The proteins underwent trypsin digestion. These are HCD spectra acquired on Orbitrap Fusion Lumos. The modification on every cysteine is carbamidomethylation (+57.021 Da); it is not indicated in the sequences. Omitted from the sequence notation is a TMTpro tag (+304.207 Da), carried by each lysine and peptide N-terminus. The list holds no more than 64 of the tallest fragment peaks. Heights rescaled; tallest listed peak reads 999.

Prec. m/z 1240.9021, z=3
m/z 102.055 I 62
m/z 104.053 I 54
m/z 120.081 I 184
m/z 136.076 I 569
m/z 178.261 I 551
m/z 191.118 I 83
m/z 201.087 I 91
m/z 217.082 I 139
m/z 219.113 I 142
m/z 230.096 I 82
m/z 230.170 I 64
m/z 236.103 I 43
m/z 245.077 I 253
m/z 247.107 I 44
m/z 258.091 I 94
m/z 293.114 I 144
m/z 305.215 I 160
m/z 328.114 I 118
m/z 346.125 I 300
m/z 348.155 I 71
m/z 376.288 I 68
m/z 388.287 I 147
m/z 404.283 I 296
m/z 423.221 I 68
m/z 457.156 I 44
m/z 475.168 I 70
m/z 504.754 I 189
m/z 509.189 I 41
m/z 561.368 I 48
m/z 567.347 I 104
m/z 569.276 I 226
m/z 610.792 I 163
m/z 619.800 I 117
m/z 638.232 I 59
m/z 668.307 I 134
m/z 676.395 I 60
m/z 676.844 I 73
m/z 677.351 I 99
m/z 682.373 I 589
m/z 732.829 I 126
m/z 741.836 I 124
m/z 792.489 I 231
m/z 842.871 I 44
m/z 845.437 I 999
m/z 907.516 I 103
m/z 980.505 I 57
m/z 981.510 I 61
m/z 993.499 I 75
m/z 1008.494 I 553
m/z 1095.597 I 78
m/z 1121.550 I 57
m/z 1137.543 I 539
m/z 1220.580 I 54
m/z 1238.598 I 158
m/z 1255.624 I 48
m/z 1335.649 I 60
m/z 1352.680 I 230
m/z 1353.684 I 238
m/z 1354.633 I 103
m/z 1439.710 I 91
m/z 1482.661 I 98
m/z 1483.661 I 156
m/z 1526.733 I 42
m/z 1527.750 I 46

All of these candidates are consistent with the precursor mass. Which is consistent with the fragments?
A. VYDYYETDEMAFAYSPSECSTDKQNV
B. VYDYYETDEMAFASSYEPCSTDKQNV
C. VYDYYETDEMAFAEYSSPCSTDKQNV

C, sequence VYDYYETDEMAFAEYSSPCSTDKQNV. Matched ions (b and y): 12 for A, 14 for B and 16 for C.

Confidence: confident
Peak labels:
102.06 → E immonium
104.05 → M immonium
120.08 → F immonium
136.08 → Y immonium
191.12 → int(AF-CO)
201.09 → int(AE)
217.08 → int(TD)
219.11 → int(AF)
230.10 → int(PC-CO)
245.08 → int(DE)
258.09 → int(PC)
293.11 → int(YE)
305.22 → cleaved tag
328.11 → int(ETD-H2O)
346.13 → int(ETD)
348.16 → int(FAE)
376.29 → a1
404.28 → b1
475.17 → int(ETDE)
509.19 → int(YETD)
561.37 → int(KQ)
567.35 → b2
619.80 → y8-NH3++
676.40 → int(DKQ)
676.84 → y9++
677.35 → y9++ M+1
682.37 → b3
792.49 → y4
845.44 → b4
907.52 → y5
980.51 → a5
981.51 → a5 M+1
993.50 → int(PCSTDK)
1008.49 → b5
1095.60 → y7
1137.54 → b6
1220.58 → b7-H2O
1238.60 → b7
1255.62 → y8
1335.65 → y9-NH3
1352.68 → y9
1353.68 → y9 M+1
1439.71 → y10
1482.66 → b9
1483.66 → b9 M+1
1526.73 → y11